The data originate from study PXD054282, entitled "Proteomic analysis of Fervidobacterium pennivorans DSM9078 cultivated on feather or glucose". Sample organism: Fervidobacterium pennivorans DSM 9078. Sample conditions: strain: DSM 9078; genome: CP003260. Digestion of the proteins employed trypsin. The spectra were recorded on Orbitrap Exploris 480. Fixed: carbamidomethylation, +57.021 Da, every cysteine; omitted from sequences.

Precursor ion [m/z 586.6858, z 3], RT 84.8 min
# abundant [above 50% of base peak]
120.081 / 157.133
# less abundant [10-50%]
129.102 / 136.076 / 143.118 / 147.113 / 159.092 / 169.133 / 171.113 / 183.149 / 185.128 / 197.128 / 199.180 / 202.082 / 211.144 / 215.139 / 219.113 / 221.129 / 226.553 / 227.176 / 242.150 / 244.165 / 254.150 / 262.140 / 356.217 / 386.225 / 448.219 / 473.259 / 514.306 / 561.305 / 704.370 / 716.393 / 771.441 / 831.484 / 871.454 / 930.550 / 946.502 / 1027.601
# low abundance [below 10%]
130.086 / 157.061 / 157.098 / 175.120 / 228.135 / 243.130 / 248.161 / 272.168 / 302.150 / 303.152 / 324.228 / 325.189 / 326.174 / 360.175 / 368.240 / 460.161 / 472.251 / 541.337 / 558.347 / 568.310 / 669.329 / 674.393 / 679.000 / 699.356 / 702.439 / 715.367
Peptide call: QKTIFIPVELELVTK
Confidence in the match: 0.90
Molecular formula: C83H140N18O23
Mass error: +1.0 ppm
Intensity explained: 21%
Cleavages seen: 6 of 14
Source protein: Monosaccharide ABC transporter substrate-binding protein, CUT2 family (Ferpe_0154, H9U9W4)
Position in protein: 274-288
Order not fixed by the main ion series: Q1-I6, L10-V13
Fragment annotation:
b2-H2O++: 120.081
y1-H2O: 129.102
y1-NH3: 130.086
y1: 147.113
y2: 248.161
y9++: 514.306
y6: 702.439
y7: 831.484
y8: 930.550
y9: 1027.601
Likely co-fragmented peptide: SNEEIKVALPLIWDK (3+, m/z 585.66): b2 202.082, y2 262.140, y3 448.219, y4 561.305, y6 771.441, b8 871.454